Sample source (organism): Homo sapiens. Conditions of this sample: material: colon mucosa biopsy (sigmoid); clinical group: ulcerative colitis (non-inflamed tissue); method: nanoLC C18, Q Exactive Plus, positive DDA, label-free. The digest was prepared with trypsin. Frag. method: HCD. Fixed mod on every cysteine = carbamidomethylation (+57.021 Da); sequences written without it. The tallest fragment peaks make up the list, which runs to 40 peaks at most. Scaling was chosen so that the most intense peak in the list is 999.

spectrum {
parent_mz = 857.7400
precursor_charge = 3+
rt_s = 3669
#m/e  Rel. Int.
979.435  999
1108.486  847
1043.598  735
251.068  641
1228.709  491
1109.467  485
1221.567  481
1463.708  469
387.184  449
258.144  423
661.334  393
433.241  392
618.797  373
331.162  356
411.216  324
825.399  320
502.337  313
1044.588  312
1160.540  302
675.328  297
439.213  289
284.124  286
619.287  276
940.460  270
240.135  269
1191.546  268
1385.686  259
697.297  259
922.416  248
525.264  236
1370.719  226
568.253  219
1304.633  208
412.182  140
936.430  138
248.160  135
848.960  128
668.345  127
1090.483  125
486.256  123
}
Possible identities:
1. GMLHEEKPGEQILEGGSESESAQK via the M+1 peak (prob. 90%)
PTMs: none | Chemical formula: C106H172N30O42S | Theoretical neutral mass: 2569.1966 Da | Explained intensity: 46% | Bonds covered: 10 of 23 | Protein match: Transport and Golgi organization protein 1 homolog (MIA3, Q5JRA6) | Residues: 538-561 | Species: Homo sapiens | Stretches of unproven order: G1-H4, P8-Q11, G16-E20, S21-K24
Ion assignments: 979.435 is y10; 1108.486 is y11; 1221.567 is y12; 258.144 is y2-17; 433.241 is y4; 618.797 is b11^2+; 411.216 is a4; 825.399 is b7; 675.328 is b12^2+; 439.213 is b4; 284.124 is internal PGE; 697.297 is b6; 922.416 is y9; 525.264 is internal PGEQI; 568.253 is b5; 412.182 is internal PGEQ; 1090.483 is b10-18